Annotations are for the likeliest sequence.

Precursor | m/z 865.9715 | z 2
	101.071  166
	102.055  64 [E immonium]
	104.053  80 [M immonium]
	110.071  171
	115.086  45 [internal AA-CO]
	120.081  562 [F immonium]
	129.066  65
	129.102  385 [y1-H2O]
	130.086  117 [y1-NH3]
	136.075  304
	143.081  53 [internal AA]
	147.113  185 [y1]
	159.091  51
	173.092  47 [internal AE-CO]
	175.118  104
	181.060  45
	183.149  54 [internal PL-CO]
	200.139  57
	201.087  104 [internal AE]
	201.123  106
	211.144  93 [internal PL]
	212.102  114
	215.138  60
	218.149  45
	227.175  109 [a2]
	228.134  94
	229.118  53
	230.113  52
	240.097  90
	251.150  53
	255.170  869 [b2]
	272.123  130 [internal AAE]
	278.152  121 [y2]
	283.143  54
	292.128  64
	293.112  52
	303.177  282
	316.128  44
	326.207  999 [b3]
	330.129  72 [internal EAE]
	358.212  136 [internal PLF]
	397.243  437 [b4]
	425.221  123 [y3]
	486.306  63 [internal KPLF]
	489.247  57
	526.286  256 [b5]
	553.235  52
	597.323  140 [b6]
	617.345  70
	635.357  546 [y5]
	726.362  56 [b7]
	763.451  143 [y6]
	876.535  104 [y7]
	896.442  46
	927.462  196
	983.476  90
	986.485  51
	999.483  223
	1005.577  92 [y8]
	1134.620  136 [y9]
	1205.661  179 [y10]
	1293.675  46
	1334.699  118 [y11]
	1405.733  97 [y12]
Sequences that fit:
- (fo)-LLAAEAEELKPLFMK (confidence 90%)
Modified residues: formylation on the N-terminus; Elemental formula: C80H131N17O23S; Monoisotopic mass: 1729.9324 Da; Mass error: -2.3 ppm; Intensity explained: 69%; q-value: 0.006; Protein: Sterol O-acyltransferase 1 (Soat1, Q61263); Protein positions: 43-57; Species: Mus musculus; Observed mass: 1729.928 Da

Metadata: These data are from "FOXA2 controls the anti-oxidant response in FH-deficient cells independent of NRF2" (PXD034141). The origin of the sample is Mus musculus. Recorded for this sample: strain: Fh1fl/fl cell line; material: cells; genotype: wild type (Fh1 floxed); time: 48 hours culture; extract: RIME immunoprecipitation, on-bead tryptic digest. The digest was prepared with trypsin. Setup: Q Exactive HF, HCD.